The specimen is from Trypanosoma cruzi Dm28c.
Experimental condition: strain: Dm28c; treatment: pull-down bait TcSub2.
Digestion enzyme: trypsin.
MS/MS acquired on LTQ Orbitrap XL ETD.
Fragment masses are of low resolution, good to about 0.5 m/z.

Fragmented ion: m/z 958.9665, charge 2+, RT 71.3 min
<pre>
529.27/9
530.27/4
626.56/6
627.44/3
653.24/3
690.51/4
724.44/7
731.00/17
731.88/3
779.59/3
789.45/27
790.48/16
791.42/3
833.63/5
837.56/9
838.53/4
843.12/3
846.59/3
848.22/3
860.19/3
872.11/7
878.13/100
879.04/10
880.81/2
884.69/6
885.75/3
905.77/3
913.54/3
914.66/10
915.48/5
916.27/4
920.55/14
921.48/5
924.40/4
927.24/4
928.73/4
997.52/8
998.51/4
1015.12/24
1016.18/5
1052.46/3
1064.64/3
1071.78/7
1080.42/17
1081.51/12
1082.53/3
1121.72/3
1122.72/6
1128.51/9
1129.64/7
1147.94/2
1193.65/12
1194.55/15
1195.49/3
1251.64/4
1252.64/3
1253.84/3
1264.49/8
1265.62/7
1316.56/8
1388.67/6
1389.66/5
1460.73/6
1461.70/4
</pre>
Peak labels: 789.45 = y7, 1080.42 = y9, 731.00 = y13++, 790.48 = y7 M+1, 920.55 = y8, 1193.65 = y10, 1081.51 = y9 M+1, 529.27 = y5, 1128.51 = b10, 837.56 = b8, 1264.49 = y11, 997.52 = b9, 724.44 = b7, 1265.62 = y11 M+1, 1129.64 = b10 M+1, 1388.67 = b12, 1460.73 = y13, 921.48 = y8 M+1, 1389.66 = b12 M+1, 998.51 = b9 M+1, 530.27 = y5 M+1, 838.53 = b8 M+1, 1461.70 = y13 M+1, 653.24 = b6
Proposed sequence: DLLDPVALC[+57.0215]MPYPGAER
Confidence: 90%
Mods: carbamidomethylation on C9
Chemical formula: C84H133N21O26S2
Monoisotopic mass: 1915.9172 Da
Share of listed intensity explained: 43%
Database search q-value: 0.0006
Protein: Protein kinase (TCDM_00502, V5DTI3)
Protein positions: 202-218
Organism: Trypanosoma cruzi
Precursor neutral mass: 1915.918 Da